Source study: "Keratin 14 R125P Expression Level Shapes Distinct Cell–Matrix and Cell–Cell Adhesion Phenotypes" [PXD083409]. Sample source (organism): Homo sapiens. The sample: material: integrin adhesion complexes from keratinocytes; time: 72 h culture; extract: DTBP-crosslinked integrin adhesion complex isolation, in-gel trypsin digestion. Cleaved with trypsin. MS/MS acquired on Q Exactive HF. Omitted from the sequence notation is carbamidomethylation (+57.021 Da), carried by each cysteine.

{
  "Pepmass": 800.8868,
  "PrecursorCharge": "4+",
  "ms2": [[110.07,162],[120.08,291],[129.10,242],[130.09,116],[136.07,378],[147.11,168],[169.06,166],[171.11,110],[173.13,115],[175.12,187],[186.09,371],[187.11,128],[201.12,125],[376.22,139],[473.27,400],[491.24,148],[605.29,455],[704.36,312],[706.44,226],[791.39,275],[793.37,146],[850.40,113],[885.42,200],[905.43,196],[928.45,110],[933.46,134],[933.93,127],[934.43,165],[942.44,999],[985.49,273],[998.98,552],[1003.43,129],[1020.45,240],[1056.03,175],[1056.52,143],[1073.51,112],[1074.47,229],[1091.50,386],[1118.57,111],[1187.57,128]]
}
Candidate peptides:
- GQINNSIKDLTDGHFENILADNSVNDQTK [90%]
Chemical formula: C134H214N40O51 | Bonds covered: 13 of 28 | Protein: Serpin B5 (SERPINB5, P36952) | Protein positions: 130-158 | Taxon: Homo sapiens
Peaks accounted for:
imm. H: 110.07
imm. F: 120.08
y1-H2O: 129.10
y1-NH3: 130.09
y1: 147.11
b2-NH3: 169.06
internal-SI-CO: 173.13
b2: 186.09
internal-SV: 187.11
internal-SI: 201.12
y3: 376.22
y4: 491.24
y5: 605.29
y6: 704.36
y7: 791.39
b16++: 885.42
y8: 905.43
b17-NH3++: 933.93
b17-NH3++ M+1: 934.43
b17++: 942.44
b18++: 998.98
y9-NH3: 1003.43
y9: 1020.45
y10-NH3: 1074.47
y10: 1091.50